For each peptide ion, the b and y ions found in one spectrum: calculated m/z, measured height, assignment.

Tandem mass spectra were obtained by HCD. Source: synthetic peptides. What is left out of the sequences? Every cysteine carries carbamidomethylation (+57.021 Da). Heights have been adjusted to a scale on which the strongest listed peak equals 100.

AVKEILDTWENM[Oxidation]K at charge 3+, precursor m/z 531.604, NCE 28
```text
537.2337|100 <y4>
723.3130|63 <y5>
541.3344|54 <b5>
408.1911|36 <y3>
769.4454|27 <b7>
824.3607|23 <y6>
870.4931|23 <b8>
362.1602|22 <y5(2+)>
939.3876|22 <y7>
654.4185|20 <b6>
711.8503|18 <y11(2+)>
428.2504|16 <b4>
171.1128|15 <b2>
412.6840|15 <y6(2+)>
435.7502|10 <b8(2+)>
294.1482|9 <y2>
147.1128|7 <y1>
385.2263|5 <b7(2+)>
299.2078|4 <b3>
761.3845|4 <y12(2+)>
327.7129|2 <b6(2+)>
1056.5724|2 <b9>
```

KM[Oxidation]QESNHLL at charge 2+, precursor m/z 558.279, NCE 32
```text
436.1900|100 <b7(2+)>
734.3138|51 <b6>
404.1962|33 <b3>
871.3727|27 <b7>
492.7320|21 <b8(2+)>
245.1860|13 <y2>
987.4564|10 <y8>
382.2449|8 <y3>
840.4210|8 <y7>
712.3624|6 <y6>
583.3198|5 <y5>
276.1376|4 <b2>
533.2388|3 <b4>
620.2708|3 <b5>
494.2318|2 <y8(2+)>
496.2878|2 <y4>
```

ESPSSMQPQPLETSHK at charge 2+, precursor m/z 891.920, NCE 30
```text
1036.5422|100 <y9>
811.4308|41 <y7>
783.8827|20 <y14(2+)>
472.2514|12 <y4>
747.2978|7 <b7>
284.1717|6 <y2>
1295.6412|6 <y11>
371.2037|5 <y3>
619.2392|5 <b6>
1164.6007|5 <y10>
601.2940|4 <y5>
1382.6732|4 <y12>
488.1987|3 <b5>
939.4894|2 <y8>
518.7747|1 <y9(2+)>
714.3781|1 <y6>
735.3563|1 <y13(2+)>
818.8672|1 <b15(2+)>
1469.7053|1 <y13>
```

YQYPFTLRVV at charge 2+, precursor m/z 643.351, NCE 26
```text
831.5087|100 <y7>
292.1292|80 <b2>
994.5720|60 <y8>
497.7896|25 <y8(2+)>
455.1925|20 <b3>
416.2580|9 <y7(2+)>
734.4559|6 <y6>
587.3875|4 <y5>
373.2558|3 <y3>
486.3398|3 <y4>
561.8190|1 <y9(2+)>
584.8111|1 <b9(2+)>
```

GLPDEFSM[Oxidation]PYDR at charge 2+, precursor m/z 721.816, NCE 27
```text
636.7637|100 <y10(2+)>
550.2620|15 <y4>
784.3294|13 <y6>
931.3978|10 <y7>
1175.4674|8 <y9>
1060.4404|7 <y8>
1272.5201|7 <y10>
697.2974|5 <y5>
175.1190|3 <y1>
171.1128|2 <b2>
290.1459|1 <y2>
512.2351|1 <b5>
```